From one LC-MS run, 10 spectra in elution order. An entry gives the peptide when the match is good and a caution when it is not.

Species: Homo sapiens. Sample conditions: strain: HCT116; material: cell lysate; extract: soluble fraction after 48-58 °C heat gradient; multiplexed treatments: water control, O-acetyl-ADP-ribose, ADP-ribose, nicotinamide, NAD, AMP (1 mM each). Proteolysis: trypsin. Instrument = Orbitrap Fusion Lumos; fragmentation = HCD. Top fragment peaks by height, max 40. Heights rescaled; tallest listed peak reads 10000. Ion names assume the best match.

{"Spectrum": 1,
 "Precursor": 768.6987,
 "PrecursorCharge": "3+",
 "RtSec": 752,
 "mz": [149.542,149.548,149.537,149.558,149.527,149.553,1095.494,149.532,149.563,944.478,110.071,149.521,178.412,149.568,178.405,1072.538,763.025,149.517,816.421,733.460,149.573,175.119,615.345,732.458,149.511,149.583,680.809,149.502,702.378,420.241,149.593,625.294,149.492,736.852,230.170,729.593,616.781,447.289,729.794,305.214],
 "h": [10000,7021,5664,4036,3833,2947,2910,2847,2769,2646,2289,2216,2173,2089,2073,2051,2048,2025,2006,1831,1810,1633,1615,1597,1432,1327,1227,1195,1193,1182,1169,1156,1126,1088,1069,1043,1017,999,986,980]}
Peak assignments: 175.119 y1; 615.345 y5; 702.378 y6; 816.421 y7; 944.478 y8; 1072.538 y9; 1095.494 b7; 616.781 b8++; 680.809 b9++; 763.025 parent-NH3+++; 110.071 H immonium; 305.214 cleaved tag
Sequence: [TMTpro]-LEASDC[Carbamidomethyl]DHQQNSPTLER
How sure: fairly confident
Alternative assignments: none
Mods: a TMTpro tag on the N-terminus and carbamidomethylation on C6 | From protein: Nicotinamide/nicotinic acid mononucleotide adenylyltransferase 1 (NMNAT1, Q9HAN9) | Species: Homo sapiens

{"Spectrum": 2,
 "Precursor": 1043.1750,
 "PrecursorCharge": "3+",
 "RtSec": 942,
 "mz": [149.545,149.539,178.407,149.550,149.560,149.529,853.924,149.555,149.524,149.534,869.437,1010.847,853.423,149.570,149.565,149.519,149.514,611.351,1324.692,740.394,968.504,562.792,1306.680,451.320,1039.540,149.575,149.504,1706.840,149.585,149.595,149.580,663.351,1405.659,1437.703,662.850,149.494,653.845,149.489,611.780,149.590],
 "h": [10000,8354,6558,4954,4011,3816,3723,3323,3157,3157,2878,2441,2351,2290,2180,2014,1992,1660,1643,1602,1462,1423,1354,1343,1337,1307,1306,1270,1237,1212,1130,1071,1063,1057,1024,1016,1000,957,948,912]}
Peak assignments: 451.320 y1; 611.351 y2; 740.394 y3; 869.437 y4; 968.504 y5; 1039.540 y6; 853.423 y13++; 611.780 b7++; 562.792 b7-H3PO4++; 1324.692 b9-H3PO4; 662.850 b9-H3PO4++; 663.351 b9-H3PO4++ 13C; 853.924 y13++ 13C
Sequence: [TMTpro]-REQS[Phospho]HAEISPPAESGQAVEEC[Carbamidomethyl]K[TMTpro]
How sure: leaning
Alternative assignments: none

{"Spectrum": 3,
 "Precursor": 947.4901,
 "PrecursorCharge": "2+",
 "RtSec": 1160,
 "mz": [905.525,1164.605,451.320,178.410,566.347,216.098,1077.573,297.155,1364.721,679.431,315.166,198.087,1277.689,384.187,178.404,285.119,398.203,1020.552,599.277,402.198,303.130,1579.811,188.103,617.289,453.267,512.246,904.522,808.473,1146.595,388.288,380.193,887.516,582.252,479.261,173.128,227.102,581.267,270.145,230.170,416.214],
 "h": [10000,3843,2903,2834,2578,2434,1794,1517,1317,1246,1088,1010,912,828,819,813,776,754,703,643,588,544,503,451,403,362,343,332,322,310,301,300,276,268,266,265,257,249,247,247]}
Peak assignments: 451.320 y1; 566.347 y2; 679.431 y3; 808.473 y4; 905.525 y5; 1020.552 y6; 1077.573 y7; 1164.605 y8; 1277.689 y9; 1364.721 y10; 1579.811 y12; 216.098 b2; 315.166 b3; 402.198 b4; 617.289 b6; 887.516 y5-H2O; 1146.595 y8-H2O; 198.087 b2-H2O; 297.155 b3-H2O; 384.187 b4-H2O; 512.246 b5-H2O; 599.277 b6-H2O; 188.103 a2; 227.102 internal PE; 285.119 internal SQS-H2O; 303.130 internal SQS; 416.214 internal TVSQ
Sequence: NTVSQSISGDPEIDK[TMTpro]
How sure: confident
Alternative assignments: none
Mods: a TMTpro tag on K15 | From protein: Eukaryotic translation initiation factor 2A (EIF2A, Q9BY44) | Species: Homo sapiens

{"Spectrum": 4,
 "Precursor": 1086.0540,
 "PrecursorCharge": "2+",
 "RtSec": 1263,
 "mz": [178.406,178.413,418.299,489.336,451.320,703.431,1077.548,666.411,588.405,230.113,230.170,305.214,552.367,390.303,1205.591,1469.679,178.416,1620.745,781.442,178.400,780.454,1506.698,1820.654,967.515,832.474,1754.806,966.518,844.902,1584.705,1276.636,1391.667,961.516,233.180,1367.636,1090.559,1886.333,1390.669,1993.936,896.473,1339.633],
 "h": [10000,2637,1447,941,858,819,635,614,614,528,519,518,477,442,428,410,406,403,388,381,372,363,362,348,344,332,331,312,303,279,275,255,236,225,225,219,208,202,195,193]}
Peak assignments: 451.320 y1; 552.367 y2; 666.411 y3; 780.454 y4; 966.518 y6; 1339.633 y9; 418.299 b1; 489.336 b2; 588.405 b3; 703.431 b4; 832.474 b5; 961.516 b6; 1090.559 b7; 1205.591 b8; 390.303 a1; 1077.548 parent-NH3++; 305.214 cleaved tag; 967.515 y6 13C
Sequence: [TMTpro]-LAVDEEEN[Deamidated]ADNNTK[TMTpro]
How sure: fairly confident
Alternative assignments: none
Mods: a TMTpro tag on the N-terminus, deamidation on N8 and a TMTpro tag on K14 | From protein: Transferrin receptor protein 1 (TFRC, P02786) | Species: Homo sapiens

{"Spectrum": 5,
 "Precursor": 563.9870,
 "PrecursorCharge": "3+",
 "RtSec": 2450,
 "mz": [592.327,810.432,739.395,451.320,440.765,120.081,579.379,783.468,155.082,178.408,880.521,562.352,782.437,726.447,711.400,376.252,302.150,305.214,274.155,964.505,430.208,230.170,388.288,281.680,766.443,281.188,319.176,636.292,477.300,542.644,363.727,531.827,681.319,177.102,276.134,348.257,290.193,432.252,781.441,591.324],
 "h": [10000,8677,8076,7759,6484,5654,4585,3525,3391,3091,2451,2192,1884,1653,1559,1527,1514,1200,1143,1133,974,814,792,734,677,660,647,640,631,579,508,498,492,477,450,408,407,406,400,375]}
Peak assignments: 451.320 y1; 579.379 y2; 290.193 y2++; 726.447 y3; 363.727 y3++; 783.468 y4; 880.521 y5; 440.765 y5++; 376.252 b1; 477.300 b2; 592.327 b3; 739.395 b4; 810.432 b5; 964.505 b7; 562.352 y2-NH3; 281.680 y2-NH3++; 766.443 y4-NH3; 432.252 y5-NH3++; 348.257 a1; 711.400 a4; 782.437 a5; 155.082 internal PG; 276.134 internal FQ; 302.150 internal PGF; 430.208 internal PGFQ; 120.081 F immonium; 305.214 cleaved tag
Sequence: [TMTpro]-ATDFAPGFQK[TMTpro]
How sure: confident
Alternative assignments: none
Mods: a TMTpro tag on the N-terminus and a TMTpro tag on K10 | From protein: Importin-5 (IPO5, O00410) | Species: Homo sapiens

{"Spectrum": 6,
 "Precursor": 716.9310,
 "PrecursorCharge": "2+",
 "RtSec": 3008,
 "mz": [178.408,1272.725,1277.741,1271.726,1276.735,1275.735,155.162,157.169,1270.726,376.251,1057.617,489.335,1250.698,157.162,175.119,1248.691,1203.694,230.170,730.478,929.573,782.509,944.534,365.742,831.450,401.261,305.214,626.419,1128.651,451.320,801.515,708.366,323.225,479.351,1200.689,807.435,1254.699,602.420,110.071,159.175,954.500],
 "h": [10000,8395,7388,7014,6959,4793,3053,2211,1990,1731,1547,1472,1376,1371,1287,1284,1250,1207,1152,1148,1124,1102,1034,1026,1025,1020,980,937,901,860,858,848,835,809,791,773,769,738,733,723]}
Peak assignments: 175.119 y1; 831.450 y7; 944.534 y8; 1057.617 y9; 376.251 b1; 489.335 b2; 602.420 b3; 730.478 b4; 801.515 b5; 929.573 b6; 305.214 cleaved tag
Sequence: [TMTpro]-ALLQAQVVMR
How sure: fairly confident
Alternative assignments: none
Mods: a TMTpro tag on the N-terminus

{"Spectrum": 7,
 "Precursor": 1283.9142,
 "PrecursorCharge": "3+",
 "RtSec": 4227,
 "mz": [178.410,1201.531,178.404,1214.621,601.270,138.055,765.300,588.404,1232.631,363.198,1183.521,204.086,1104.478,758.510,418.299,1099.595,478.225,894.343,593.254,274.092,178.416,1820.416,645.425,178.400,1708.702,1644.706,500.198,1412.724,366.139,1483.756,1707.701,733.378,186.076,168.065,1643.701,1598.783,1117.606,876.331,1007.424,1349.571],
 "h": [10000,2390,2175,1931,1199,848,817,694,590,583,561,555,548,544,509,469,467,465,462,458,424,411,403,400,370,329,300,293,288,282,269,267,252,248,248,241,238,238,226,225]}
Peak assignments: no ion series assigned
Sequence: unidentified

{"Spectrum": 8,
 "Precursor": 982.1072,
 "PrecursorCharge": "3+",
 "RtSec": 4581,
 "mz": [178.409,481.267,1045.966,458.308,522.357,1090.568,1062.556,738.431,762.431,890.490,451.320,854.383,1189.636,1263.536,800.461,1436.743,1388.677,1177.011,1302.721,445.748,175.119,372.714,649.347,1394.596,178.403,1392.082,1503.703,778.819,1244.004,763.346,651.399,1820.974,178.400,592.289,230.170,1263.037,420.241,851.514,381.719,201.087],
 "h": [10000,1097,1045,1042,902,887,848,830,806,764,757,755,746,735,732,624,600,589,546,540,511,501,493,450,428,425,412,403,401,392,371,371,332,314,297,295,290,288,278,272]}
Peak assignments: 175.119 y1; 458.308 y4; 800.461 y7; 1062.556 y9; 1388.677 y12; 1503.703 y13; 1045.966 y18++; 1177.011 y20++; 1263.037 y22++; 420.241 b1; 592.289 b3; 854.383 b5; 1263.536 y22++ 13C
Sequence: [TMTpro]-DGDFDYSTVDDNPDFDNLDIVAR + a sodium ion in place of a proton (+21.982 Da) (site open)
How sure: tentative
Alternative assignments: none

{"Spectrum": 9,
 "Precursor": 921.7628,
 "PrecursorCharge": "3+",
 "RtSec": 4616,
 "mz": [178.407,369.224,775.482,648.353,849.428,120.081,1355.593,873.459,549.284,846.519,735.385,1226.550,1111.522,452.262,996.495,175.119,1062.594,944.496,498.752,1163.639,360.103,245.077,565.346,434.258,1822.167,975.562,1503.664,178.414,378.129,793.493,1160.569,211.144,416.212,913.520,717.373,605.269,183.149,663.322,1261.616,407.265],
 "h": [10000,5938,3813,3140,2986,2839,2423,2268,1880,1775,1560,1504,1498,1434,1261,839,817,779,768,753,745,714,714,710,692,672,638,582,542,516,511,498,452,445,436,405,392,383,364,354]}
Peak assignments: 175.119 y1; 369.224 y3; 663.322 y5; 873.459 y7; 944.496 y8; 1160.569 y10; 1261.616 y11; 434.258 b1; 549.284 b2; 648.353 b3; 735.385 b4; 849.428 b5; 996.495 b6; 1111.522 b7; 1226.550 b8; 1355.593 b9; 452.262 y4-H3PO4; 565.346 y5-H3PO4; 775.482 y7-H3PO4; 846.519 y8-H3PO4; 975.562 y9-H3PO4; 1062.594 y10-H3PO4; 1163.639 y11-H3PO4; 717.373 b4-H2O; 183.149 internal PI-CO; 211.144 internal PI; 245.077 internal DE; 360.103 internal DDE; 378.129 internal FDD; 120.081 F immonium
Sequence: [TMTpro]-EDVSNFDDEFTSEAPILT[Phospho]PPR
How sure: confident
Alternative assignments: none
Mods: a TMTpro tag on the N-terminus and phosphorylation on T18 | From protein: Serine/threonine-protein kinase N2 (PKN2, Q16513) | Species: Homo sapiens

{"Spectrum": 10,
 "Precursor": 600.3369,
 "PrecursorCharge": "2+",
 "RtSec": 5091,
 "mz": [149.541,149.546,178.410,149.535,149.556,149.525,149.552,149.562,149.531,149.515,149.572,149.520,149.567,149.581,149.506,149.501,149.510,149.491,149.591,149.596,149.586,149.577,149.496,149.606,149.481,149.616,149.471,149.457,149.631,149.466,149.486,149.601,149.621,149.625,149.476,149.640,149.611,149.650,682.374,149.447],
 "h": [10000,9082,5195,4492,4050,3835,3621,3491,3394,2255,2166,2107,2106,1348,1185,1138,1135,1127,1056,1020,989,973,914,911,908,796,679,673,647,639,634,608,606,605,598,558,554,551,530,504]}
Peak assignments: no ion series assigned
Sequence: no reliable match